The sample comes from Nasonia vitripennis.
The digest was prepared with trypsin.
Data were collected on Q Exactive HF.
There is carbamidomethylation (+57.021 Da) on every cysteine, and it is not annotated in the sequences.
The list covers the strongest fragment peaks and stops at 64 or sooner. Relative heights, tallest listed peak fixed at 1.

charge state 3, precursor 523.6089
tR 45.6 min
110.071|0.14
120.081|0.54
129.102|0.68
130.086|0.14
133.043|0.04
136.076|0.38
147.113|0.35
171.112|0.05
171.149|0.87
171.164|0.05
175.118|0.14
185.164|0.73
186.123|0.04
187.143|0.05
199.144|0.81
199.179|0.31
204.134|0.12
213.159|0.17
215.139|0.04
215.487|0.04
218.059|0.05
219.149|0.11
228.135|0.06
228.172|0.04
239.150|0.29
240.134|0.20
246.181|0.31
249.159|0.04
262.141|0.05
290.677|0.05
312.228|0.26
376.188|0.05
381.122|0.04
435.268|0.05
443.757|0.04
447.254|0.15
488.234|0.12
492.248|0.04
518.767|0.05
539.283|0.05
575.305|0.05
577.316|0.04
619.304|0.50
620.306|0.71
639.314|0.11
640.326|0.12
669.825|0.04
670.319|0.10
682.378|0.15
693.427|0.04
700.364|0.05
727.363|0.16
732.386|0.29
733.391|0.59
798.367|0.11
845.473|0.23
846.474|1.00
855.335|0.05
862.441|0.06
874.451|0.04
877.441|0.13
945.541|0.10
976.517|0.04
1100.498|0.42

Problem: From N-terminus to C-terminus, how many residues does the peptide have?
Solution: Its length is 13 residues.

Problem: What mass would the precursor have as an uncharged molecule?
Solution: A neutral mass of 1567.805 Da follows from (m/z − 1.00728) × 3.

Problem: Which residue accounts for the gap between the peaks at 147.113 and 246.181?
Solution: Observed difference: 99.068. Matching residue: valine (V). Residue mass: 99.068.

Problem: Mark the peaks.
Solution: immonium F at 120.081, y1-H2O at 129.102, y1-NH3 at 130.086, immonium Y at 136.076, y1 at 147.113, a2 at 185.164, b2 at 213.159, y2-H2O at 228.172, y2 at 246.181, y4 at 492.248, b9++ at 539.283, y5 at 639.314, y11-H2O++ at 669.825, y11-NH3++ at 670.319, y9 at 1100.498

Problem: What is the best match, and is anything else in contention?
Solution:
- LVQKPNSYFMDVK, 99%

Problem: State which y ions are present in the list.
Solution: y1, y2, y4, y5 and y9.

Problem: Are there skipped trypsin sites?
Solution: There are none.

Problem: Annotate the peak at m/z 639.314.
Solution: m/z 639.314 corresponds to y5, i.e. the last 5 residues (FMDVK), charge 1+.

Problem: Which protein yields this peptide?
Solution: 40S ribosomal protein S27 (A0A7M7ISK7), residues 24 to 36.